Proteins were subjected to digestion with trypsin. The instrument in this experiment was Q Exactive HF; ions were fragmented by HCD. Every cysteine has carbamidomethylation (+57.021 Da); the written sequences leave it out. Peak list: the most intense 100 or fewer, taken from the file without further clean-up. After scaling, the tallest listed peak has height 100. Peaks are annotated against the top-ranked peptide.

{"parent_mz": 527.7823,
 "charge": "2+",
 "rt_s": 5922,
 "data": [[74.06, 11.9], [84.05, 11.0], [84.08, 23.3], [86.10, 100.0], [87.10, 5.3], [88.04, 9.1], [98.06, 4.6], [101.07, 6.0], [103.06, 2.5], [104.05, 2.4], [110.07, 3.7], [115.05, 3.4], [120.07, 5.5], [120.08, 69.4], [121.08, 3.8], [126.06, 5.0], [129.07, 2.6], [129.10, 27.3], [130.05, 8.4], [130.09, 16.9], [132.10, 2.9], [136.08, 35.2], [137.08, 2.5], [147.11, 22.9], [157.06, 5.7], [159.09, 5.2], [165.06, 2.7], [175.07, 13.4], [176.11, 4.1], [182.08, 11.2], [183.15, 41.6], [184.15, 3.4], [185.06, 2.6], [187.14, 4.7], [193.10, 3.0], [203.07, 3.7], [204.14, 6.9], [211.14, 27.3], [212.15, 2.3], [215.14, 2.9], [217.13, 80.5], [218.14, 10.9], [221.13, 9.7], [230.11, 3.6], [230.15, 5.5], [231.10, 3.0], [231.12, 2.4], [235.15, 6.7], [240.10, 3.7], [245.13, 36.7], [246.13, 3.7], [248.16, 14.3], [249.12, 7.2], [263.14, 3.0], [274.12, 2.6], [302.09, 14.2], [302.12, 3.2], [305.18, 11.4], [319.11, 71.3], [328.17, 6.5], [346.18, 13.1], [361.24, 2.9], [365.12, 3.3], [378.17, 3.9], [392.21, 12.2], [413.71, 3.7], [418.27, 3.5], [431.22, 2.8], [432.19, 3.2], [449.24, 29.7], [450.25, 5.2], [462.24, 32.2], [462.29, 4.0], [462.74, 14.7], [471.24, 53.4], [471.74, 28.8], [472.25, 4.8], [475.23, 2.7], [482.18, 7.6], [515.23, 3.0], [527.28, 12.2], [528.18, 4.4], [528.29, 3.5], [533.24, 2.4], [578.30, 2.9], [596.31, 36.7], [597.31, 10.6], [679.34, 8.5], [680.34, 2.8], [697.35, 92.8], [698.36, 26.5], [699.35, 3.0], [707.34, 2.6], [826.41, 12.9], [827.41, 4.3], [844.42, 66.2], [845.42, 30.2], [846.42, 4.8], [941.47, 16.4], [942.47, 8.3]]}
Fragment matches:
74.06,imm(T)
84.08,imm(K-NH3)
86.10,imm(L/I)
87.10,imm(L/I) iso1
120.08,imm(F)
121.08,imm(F) iso1
129.10,y1-H2O
130.09,y1-NH3
147.11,y1
183.15,a2
184.15,a2 iso1
211.14,b2
212.15,b2 iso1
217.13,internal-PF-CO
218.14,internal-PF-CO iso1
221.13,internal-FT-CO
230.15,y2-H2O
231.12,internal-FT-H2O
245.13,internal-PF
246.13,internal-PF iso1
248.16,y2
249.12,internal-FT
305.18,y3
328.17,internal-PFT-H2O
346.18,internal-PFT
392.21,y4
413.71,y8-H2O++
431.22,y5-H2O
449.24,y5
462.24,y9-H2O++
462.74,y9-H2O++ iso1
471.24,y9++
471.74,y9++ iso1
472.25,y9++ iso2
578.30,y6-H2O
596.31,y6
597.31,y6 iso1
679.34,y7-H2O
697.35,y7
698.36,y7 iso1
699.35,y7 iso2
826.41,y8-H2O
844.42,y8
845.42,y8 iso1
846.42,y8 iso2
941.47,y9
942.47,y9 iso1
Best match: IPFTFGSGTK, near certain, 99%
Modified residues: none | Bonds covered: 9 of 9 | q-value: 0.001 | Peptide ends: one end was not made by the enzyme | Order not shown by the fragments: none